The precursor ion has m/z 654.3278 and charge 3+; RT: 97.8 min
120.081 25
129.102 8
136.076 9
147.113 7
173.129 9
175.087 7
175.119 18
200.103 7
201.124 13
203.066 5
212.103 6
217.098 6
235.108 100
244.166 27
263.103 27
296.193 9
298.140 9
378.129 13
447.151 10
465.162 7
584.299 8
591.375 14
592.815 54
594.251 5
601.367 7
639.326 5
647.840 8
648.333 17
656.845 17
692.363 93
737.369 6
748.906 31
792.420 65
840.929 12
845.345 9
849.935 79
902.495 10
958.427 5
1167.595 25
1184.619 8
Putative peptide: DFDSLAQPSFFDRFIR, probability 0.99
Modified residues: none
Monoisotopic mass: 1959.9479 Da
Explained intensity: 84%
Backbone bonds with an ion: 8 of 15
Observed mass: 1959.962 Da
Order taken from the database: D1-F2, P8-D12, R13-I15
Fragment ions: 175.119: y1+; 591.375: y4+; 296.193: y4++; 1184.619: y9+; 592.815: y9++; 656.845: y10++; 692.363: y11++; 748.906: y12++; 792.420: y13++; 849.935: y14++; 263.103: b2+; 378.129: b3+; 465.162: b4+; 1167.595: y9-NH3+; 584.299: y9-NH3++; 647.840: y10-H2O++; 648.333: y10-NH3++; 840.929: y14-H2O++; 447.151: b4-H2O+; 235.108: a2+; 173.129: internal-SL-CO; 200.103: internal-AQ; 201.124: internal-SL; 203.066: internal-DS; 120.081: Imm-F

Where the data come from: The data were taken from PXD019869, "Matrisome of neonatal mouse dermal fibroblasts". The sample was prepared from Mus musculus. Sample conditions: material: extracellular matrix deposited by neonatal dermal fibroblasts; genotype: Spag17 heterozygous; extract: decellularized matrix, urea solubilized, deglycosylated, Lys-C/trypsin digest. Protein digestion was performed with trypsin. Spectra from LTQ Orbitrap Velos.